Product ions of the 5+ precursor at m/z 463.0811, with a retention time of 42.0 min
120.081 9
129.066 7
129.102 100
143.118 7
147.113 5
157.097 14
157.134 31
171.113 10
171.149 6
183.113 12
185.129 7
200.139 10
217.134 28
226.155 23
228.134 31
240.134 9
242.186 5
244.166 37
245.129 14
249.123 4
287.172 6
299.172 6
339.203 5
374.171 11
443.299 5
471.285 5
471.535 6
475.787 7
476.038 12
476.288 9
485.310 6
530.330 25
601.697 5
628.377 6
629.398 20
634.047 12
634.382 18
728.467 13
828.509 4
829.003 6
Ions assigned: 147.113 y1; 244.166 y2; 443.299 y4; 530.330 y5; 629.398 y6; 728.467 y7; 828.509 y15^2+; 601.697 y16^3+; 634.047 y17^3+; 129.066 b2; 228.134 b3; 299.172 b4; 129.102 y1-18; 226.155 y2-18; 200.139 a3; 287.172 internal-SAK; 374.171 internal-PFE; 120.081 Imm-F; 634.382 y17^3+ M+1; 829.003 y15^2+ M+1
Call: AGVALPFEKSQLTLKVVSAKPK
Match confidence: 99%
Elemental formula: C107H183N27O29
Calculated monoisotopic mass: 2310.3675 Da
Precursor error: +0.7 ppm
Bonds covered: 12 of 21
Source protein: NEDD4-like E3 ubiquitin-protein ligase WWP2 (WWP2, O00308)
Position in protein: 9-30
Species: Homo sapiens
Neutral mass: 2310.369 Da
Order taken from the database: A1-G2, E8-K15, A19-K20

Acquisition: The biological source of the sample is Homo sapiens. The proteins had been digested by trypsin. Fragment ions were generated by HCD.